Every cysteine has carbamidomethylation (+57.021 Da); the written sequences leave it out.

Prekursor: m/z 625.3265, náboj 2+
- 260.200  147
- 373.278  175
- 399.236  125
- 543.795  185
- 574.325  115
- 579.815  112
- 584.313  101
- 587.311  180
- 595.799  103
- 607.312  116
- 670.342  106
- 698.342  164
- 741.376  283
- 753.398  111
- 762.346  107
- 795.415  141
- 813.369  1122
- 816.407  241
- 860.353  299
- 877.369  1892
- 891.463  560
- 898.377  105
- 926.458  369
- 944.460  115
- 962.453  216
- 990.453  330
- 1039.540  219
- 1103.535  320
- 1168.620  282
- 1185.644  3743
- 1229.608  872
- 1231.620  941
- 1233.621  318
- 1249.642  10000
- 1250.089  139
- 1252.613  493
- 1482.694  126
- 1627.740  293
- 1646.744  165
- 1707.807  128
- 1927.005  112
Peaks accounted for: 260.200 = y2, 373.278 = y3, 399.236 = b3, 762.346 = b6, 877.369 = b7, 990.453 = b8, 1103.535 = b9, 962.453 = y8-H2O, 698.342 = b6-CH4SO, 813.369 = b7-CH4SO, 860.353 = b7-NH3, 926.458 = b8-CH4SO, 1039.540 = b9-CH4SO, 1249.642 = parent
Proposed peptides:
- RLESEM(+15.99)DILK | good
Elemental formula: C52H92N14O19S | Precursor mass error: +0.0 ppm | Matched intensity: 60% | Backbone bonds with an ion: 5 of 9 | Protein's organism: Mus musculus | Stretches of unproven order: R1-E3, S4-M6

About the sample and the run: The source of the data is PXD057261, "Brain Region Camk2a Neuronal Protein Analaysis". Sample source (organism): Mus musculus. Recorded for this sample: extract: BONCAT-labelled protein enrichment (DBCO beads). The protein sample was treated with trypsin for digestion. Run on timsTOF Pro.